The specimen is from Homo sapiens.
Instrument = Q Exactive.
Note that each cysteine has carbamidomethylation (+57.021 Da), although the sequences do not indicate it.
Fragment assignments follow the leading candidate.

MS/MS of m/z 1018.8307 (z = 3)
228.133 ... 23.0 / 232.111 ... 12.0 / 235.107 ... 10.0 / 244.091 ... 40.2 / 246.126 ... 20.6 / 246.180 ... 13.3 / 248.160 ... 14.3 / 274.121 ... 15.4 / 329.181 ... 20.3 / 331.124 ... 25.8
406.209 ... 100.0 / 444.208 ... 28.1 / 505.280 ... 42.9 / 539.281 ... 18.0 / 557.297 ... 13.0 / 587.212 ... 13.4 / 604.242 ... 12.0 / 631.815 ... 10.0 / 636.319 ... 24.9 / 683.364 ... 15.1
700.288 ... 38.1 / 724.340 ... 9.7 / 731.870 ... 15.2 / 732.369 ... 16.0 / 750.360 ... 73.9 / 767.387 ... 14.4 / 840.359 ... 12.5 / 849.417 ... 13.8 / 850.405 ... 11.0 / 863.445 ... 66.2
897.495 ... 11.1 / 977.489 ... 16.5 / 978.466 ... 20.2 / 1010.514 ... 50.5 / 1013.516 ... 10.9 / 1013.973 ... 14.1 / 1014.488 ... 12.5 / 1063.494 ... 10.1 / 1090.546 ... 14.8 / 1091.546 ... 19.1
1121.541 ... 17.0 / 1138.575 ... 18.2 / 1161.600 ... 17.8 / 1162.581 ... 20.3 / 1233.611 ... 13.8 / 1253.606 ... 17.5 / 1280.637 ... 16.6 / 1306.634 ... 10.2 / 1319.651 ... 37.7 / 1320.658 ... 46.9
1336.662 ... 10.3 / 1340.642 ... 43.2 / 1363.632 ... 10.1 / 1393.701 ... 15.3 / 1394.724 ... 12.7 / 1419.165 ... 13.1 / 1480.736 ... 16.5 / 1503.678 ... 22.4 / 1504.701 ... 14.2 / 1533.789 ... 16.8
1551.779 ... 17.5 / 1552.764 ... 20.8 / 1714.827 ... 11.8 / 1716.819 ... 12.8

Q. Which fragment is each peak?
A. 228.13 is int VQ; 235.11 is int AY; 244.09 is int QD; 246.18 is y2; 329.18 is b3; 331.12 is int SDQ; 406.21 is y3; 444.21 is b4; 505.28 is y4; 539.28 is b5-H2O; 557.30 is b5; 631.82 is b11-H2O++; 636.32 is y5; 731.87 is b13-H2O++; 732.37 is b13-NH3++; 750.36 is y6; 767.39 is b7-NH3; 849.42 is b15-NH3++; 863.45 is y7; 897.50 is b8; 1010.51 is y8; 1013.97 is y17++; 1014.49 is b18-NH3++; 1121.54 is y9-NH3; 1138.58 is y9; 1253.61 is y10; 1280.64 is b11; 1340.64 is y11; 1363.63 is y23++; 1393.70 is b12; 1394.72 is b12 isotope; 1419.17 is y24-NH3++; 1480.74 is b13; 1503.68 is y12; 1504.70 is y12 isotope; 1533.79 is b14-H2O; 1551.78 is b14; 1552.76 is b14 isotope; 1714.83 is b15

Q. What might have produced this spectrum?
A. TVQDLLNLMHDLSAYSDQFLNMVCVK
Probability correct: 0.99

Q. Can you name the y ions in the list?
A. y2, y3, y4, y5, y6, y7, y8, y9, y10, y11, y12, y17 and y23.

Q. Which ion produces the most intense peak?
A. The ion y3 gives the peak at m/z 406.209; it corresponds to the last 3 residues (CVK), charge 1+.

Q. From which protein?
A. Exocyst complex component 4 (EXOC4, Q96A65), residues 586 to 611.

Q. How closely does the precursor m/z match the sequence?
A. Error +1.4 ppm vs. calculated m/z 1018.8293.